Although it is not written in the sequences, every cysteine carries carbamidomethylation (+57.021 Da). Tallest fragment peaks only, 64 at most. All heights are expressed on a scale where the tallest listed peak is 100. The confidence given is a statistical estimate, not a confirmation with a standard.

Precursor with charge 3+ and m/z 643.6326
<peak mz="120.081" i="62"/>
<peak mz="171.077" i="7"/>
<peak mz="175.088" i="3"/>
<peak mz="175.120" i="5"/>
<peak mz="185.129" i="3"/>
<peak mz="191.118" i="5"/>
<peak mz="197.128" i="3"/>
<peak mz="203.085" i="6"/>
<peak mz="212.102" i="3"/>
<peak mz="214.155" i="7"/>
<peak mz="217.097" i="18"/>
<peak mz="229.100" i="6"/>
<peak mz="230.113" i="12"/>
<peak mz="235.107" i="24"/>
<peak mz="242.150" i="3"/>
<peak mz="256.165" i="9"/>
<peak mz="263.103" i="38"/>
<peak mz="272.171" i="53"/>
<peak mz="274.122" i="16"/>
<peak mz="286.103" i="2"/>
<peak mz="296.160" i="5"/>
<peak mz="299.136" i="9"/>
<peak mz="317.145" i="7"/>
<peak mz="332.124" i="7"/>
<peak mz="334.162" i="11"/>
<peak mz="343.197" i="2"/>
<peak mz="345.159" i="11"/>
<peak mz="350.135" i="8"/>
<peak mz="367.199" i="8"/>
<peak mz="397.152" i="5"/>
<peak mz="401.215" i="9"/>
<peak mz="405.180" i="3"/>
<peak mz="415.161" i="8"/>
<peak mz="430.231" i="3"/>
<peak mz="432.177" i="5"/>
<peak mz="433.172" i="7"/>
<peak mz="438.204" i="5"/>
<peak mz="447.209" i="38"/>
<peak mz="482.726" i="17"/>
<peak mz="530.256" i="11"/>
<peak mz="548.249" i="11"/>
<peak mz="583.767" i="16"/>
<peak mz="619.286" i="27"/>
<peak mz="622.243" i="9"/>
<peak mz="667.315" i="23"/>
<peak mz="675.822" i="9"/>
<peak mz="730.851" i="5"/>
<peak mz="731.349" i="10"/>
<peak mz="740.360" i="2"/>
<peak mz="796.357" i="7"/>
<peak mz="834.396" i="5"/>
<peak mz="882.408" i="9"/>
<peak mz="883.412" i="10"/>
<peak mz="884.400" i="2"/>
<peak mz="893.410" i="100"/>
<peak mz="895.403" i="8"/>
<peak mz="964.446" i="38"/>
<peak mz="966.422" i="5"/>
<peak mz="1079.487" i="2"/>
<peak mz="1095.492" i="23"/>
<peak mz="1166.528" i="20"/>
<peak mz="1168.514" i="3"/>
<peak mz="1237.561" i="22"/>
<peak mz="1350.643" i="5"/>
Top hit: FN[Deamidated]STQIAAMAPEHEEPR, probability 99%
PTMs: deamidation on N2
Error: +1.3 ppm
Matched intensity: 87%
Observed mass: 1927.876 Da
Peak annotations:
<peak mz="120.081" i="62"/> = imm. F
<peak mz="171.077" i="7"/> = none
<peak mz="175.088" i="3"/> = internal AM-CO
<peak mz="175.120" i="5"/> = y1
<peak mz="185.129" i="3"/> = internal IA
<peak mz="191.118" i="5"/> = none
<peak mz="197.128" i="3"/> = none
<peak mz="203.085" i="6"/> = internal AM
<peak mz="212.102" i="3"/> = internal TQ-H2O
<peak mz="214.155" i="7"/> = internal QI-CO
<peak mz="217.097" i="18"/> = none
<peak mz="229.100" i="6"/> = none
<peak mz="230.113" i="12"/> = internal TQ
<peak mz="235.107" i="24"/> = a2
<peak mz="242.150" i="3"/> = internal QI
<peak mz="256.165" i="9"/> = internal IAA
<peak mz="263.103" i="38"/> = b2
<peak mz="272.171" i="53"/> = y2
<peak mz="274.122" i="16"/> = internal AAM
<peak mz="286.103" i="2"/> = none
<peak mz="296.160" i="5"/> = none
<peak mz="299.136" i="9"/> = internal STQ-H2O
<peak mz="317.145" i="7"/> = internal STQ
<peak mz="332.124" i="7"/> = b3-H2O
<peak mz="334.162" i="11"/> = y5++
<peak mz="343.197" i="2"/> = internal TQI
<peak mz="345.159" i="11"/> = internal AAMA
<peak mz="350.135" i="8"/> = b3
<peak mz="367.199" i="8"/> = none
<peak mz="397.152" i="5"/> = none
<peak mz="401.215" i="9"/> = y3
<peak mz="405.180" i="3"/> = none
<peak mz="415.161" i="8"/> = none
<peak mz="430.231" i="3"/> = internal STQI
<peak mz="432.177" i="5"/> = none
<peak mz="433.172" i="7"/> = b4-H2O
<peak mz="438.204" i="5"/> = y7-H2O++
<peak mz="447.209" i="38"/> = y7++
<peak mz="482.726" i="17"/> = y8++
<peak mz="530.256" i="11"/> = y4
<peak mz="548.249" i="11"/> = y9++
<peak mz="583.767" i="16"/> = y10++
<peak mz="619.286" i="27"/> = y11++
<peak mz="622.243" i="9"/> = internal PEHEE
<peak mz="667.315" i="23"/> = y5
<peak mz="675.822" i="9"/> = y12++
<peak mz="730.851" i="5"/> = y13-H2O++
<peak mz="731.349" i="10"/> = y13-NH3++
<peak mz="740.360" i="2"/> = none
<peak mz="796.357" i="7"/> = y6
<peak mz="834.396" i="5"/> = b8
<peak mz="882.408" i="9"/> = y16-H2O++
<peak mz="883.412" i="10"/> = none
<peak mz="884.400" i="2"/> = none
<peak mz="893.410" i="100"/> = y7
<peak mz="895.403" i="8"/> = none
<peak mz="964.446" i="38"/> = y8
<peak mz="966.422" i="5"/> = none
<peak mz="1079.487" i="2"/> = none
<peak mz="1095.492" i="23"/> = y9
<peak mz="1166.528" i="20"/> = y10
<peak mz="1168.514" i="3"/> = none
<peak mz="1237.561" i="22"/> = y11
<peak mz="1350.643" i="5"/> = y12

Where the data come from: The sample originates from Homo sapiens. The sample was digested using trypsin. The experiment used HCD for fragmentation.